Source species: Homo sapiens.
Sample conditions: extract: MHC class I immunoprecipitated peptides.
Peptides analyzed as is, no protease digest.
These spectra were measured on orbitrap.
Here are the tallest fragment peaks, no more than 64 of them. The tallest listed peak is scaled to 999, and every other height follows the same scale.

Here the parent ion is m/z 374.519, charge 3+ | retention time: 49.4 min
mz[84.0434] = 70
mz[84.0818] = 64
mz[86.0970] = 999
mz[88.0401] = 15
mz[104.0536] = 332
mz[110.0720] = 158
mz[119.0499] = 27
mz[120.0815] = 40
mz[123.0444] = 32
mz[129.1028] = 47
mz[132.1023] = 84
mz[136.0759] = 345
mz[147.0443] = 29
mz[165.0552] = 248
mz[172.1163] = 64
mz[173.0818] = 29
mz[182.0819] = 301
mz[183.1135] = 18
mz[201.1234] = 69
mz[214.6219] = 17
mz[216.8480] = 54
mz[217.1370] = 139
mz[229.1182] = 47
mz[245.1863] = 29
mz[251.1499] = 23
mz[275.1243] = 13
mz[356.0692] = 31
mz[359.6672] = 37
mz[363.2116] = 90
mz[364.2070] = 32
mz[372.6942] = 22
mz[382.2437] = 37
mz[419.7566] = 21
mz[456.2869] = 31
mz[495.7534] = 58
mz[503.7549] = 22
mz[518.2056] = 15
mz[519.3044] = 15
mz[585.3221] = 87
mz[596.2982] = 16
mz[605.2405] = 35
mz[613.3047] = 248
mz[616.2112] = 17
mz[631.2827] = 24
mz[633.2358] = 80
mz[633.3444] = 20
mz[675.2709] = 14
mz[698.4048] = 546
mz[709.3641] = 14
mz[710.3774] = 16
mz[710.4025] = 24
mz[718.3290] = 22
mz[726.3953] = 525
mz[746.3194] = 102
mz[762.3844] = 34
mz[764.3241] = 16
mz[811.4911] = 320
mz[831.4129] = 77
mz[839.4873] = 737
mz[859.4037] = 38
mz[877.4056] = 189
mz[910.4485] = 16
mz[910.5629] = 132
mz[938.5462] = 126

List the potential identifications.
MLDENHHLI
Confidence in the match: confident
Next best: none close

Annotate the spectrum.
84.0434 = immonium E-H2O | 86.0970 = immonium L/I | 88.0401 = immonium D | 104.0536 = immonium M | 110.0720 = immonium H | 132.1023 = y1 | 217.1370 = a2 | 245.1863 = y2 | 372.6942 = y6-H2O++ | 382.2437 = y3 | 495.7534 = y8++ | 518.2056 = int(ENHH) | 519.3044 = y4 | 633.3444 = y5 | 762.3844 = y6 | 859.4037 = y7-H2O | 877.4056 = y7

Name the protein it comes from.
Calcium-responsive transactivator (SS18L1, O75177), residues 24 to 32.

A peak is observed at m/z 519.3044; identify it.
Ion: y4. m/z: 519.3044. Corresponds to the last 4 residues (HHLI), charge 1+.

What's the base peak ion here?
The peak at m/z 86.0970 is assigned to immonium L/I, which represents the immonium ion of leucine or isoleucine.